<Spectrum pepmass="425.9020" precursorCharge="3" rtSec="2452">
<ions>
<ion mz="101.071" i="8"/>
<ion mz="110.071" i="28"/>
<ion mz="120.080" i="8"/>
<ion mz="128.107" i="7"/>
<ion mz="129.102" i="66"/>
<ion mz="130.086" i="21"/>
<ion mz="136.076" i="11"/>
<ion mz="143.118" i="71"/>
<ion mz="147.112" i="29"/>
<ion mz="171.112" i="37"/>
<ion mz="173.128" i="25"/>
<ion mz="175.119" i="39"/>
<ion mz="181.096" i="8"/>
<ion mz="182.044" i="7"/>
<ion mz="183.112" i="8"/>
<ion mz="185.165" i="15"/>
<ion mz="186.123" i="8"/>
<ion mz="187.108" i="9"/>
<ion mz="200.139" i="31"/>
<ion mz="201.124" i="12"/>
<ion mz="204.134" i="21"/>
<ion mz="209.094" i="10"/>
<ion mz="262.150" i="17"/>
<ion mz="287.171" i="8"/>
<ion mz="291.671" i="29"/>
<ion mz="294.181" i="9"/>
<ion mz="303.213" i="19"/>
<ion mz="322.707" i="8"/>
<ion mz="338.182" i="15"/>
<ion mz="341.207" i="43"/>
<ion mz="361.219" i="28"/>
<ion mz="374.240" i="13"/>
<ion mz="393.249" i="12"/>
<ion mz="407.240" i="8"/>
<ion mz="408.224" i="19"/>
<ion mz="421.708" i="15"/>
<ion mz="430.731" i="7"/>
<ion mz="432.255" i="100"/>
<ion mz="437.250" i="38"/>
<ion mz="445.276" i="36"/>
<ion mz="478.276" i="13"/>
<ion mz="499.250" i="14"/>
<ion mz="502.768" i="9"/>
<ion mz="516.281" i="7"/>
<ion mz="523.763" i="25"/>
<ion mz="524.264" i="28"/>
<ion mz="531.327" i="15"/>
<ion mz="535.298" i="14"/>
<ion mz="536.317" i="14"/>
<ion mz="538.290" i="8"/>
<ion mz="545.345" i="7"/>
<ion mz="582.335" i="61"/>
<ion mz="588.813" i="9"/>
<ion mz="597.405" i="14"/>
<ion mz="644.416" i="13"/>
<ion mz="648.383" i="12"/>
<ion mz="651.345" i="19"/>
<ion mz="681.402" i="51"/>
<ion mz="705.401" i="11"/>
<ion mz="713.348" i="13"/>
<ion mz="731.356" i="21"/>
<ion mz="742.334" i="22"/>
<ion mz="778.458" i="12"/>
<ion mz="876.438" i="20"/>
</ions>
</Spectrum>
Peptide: VTAKDESIAVSR (very strong, 99%)
Molecular formula: C53H94N16O20; Backbone bonds with an ion: 9 of 11; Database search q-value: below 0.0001; Observed mass: 1274.684 Da
Matched peaks:
  173.128 a2
  175.119 y1
  183.112 b2-H2O
  201.124 b2
  262.150 y2
  361.219 y3
  432.255 y4
  502.768 y9^2+
  538.290 y10^2+
  545.345 y5
  588.813 y11^2+
  713.348 b7-H2O
  731.356 b7
  876.438 y8

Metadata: The protease used was trypsin. MS/MS on Orbitrap Exploris 480, fragmentation by HCD.